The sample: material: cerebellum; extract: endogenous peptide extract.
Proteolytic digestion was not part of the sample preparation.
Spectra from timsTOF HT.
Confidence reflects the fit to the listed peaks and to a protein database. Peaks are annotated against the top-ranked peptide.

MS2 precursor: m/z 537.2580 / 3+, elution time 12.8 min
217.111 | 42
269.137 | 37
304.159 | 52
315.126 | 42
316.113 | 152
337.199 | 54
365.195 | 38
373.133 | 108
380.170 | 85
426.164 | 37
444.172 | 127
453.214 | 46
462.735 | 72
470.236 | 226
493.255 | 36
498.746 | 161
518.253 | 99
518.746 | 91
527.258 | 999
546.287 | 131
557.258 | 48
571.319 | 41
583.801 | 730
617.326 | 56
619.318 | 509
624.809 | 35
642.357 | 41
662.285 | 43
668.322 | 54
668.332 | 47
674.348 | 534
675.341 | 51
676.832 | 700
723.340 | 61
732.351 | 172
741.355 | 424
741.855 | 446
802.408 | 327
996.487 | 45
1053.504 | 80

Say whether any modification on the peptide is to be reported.
Negative.

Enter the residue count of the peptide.
Number of residues: 16.

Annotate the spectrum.
m/z 304.159: y2
m/z 316.113: int(AED)
m/z 365.195: int(LGGH)
m/z 373.133: b4
m/z 380.170: int(GGHQ)
m/z 426.164: b5-H2O
m/z 444.172: b5
m/z 470.236: y8^2
m/z 498.746: y9^2
m/z 518.253: y10-H2O^2
m/z 518.746: y10-NH3^2
m/z 527.258: y10^2
m/z 546.287: y4
m/z 557.258: b6
m/z 583.801: y11^2
m/z 617.326: y5
m/z 619.318: y12^2
m/z 668.322: y13-NH3^2
m/z 674.348: y6
m/z 676.832: y13^2
m/z 723.340: b15-NH3^2
m/z 732.351: y14-H2O^2
m/z 741.355: y14^2
m/z 741.855: y14^2 M+1
m/z 802.408: y7
m/z 996.487: y9
m/z 1053.504: y10

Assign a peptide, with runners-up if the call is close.
GAEDALGGHQGALERE (0.99)

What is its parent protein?
Corticoliberin (Crh, Q8CIT0), residues 127 to 142.

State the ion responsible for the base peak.
The ion observed at m/z 527.258 is y10^2. It represents the last 10 residues (GGHQGALERE), charge 2+.

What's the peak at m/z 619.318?
m/z 619.318 is identified as y12^2, representing the last 12 residues (ALGGHQGALERE), charge 2+.